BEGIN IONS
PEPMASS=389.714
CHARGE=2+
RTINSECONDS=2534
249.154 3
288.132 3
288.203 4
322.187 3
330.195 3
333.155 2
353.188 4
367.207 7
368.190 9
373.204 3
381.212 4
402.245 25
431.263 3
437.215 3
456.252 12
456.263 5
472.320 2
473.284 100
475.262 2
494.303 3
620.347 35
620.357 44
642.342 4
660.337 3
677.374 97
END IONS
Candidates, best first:
  TGFANLR: almost certain
Elemental formula: C34H55N11O10
Calculated monoisotopic mass: 777.4133 Da
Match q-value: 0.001
Observed mass: 777.413 Da
Peptide ends: one end was not made by the enzyme
Stretches of unproven order: L6-R7
Peaks accounted for: 288.13 b3-H2O, 288.20 y2, 333.16 internal-FAN, 402.25 y3, 456.25 y4-NH3, 473.28 y4, 620.35 y5, 677.37 y6

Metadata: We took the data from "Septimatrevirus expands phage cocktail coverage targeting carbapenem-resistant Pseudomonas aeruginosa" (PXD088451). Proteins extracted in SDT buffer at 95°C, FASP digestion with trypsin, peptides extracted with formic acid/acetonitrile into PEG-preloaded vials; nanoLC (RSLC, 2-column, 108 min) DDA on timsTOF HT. The digestion used trypsin. Mass spectrometer used: timsTOF HT.